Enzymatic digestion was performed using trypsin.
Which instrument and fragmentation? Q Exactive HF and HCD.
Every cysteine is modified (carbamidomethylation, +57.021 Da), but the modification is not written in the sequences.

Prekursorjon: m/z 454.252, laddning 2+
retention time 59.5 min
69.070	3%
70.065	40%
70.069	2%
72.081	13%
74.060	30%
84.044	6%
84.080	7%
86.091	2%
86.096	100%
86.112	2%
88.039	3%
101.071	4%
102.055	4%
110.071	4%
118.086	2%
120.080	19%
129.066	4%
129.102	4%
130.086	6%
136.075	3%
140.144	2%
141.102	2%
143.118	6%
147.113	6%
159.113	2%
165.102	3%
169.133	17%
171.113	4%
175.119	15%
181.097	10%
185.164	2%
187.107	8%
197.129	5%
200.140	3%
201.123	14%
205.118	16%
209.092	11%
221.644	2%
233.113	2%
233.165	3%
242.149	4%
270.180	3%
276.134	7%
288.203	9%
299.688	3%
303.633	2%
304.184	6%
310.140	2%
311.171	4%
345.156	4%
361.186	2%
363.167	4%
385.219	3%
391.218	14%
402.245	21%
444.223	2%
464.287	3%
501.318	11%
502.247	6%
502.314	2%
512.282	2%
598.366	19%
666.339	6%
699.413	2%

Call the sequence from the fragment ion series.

Precursor m/z 454.252, charge 2+, neutral mass 906.489 Da.

y-ion series, C-terminus onward, starting at 19.018 (water plus a proton):
y1 175.119: +156.101 = R
y2 288.203: +113.084 = L/I
y3 402.245: +114.042 = N
y4 501.318: +99.073 = V
y5 598.366: +97.048 = P
y6 699.413: +101.047 = T
Gap between the last y ion and the whole peptide (MH+): 208.08 = a gap that fits A + H (order open)

With a proton (1.007) as the starting point, the b ladder from the N-terminus reads:
b2 209.092: +208.085 = a gap that fits A + H (order open)
b3 310.140: +101.048 = T

Result: <gap 208.085>TPVNLR, incomplete where a mass is shown. Mass does not tell L from I, so L stands for either.

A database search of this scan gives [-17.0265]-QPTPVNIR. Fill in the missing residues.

[-17.0265]-QP weighs 208.085, for the gap of 208.085.
Calculated mass 906.492 Da; observed 906.489 Da.

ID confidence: firm, 99%
Peak annotations: 86.096 immonium L/I | 70.065 immonium P | 74.060 immonium T | 402.245 y3 | 598.366 y5 | 169.133 PV-CO internal | 175.119 y1 | 72.081 immonium V | 209.092 b2 | 501.318 y4 | 181.097 a2 | 288.203 y2 | 84.044 a1 | 197.129 PV internal | 311.171 PVN internal | 101.071 immonium Q | 385.219 y3-NH3 | 299.688 y5²⁺ | 699.413 y6 | 310.140 b3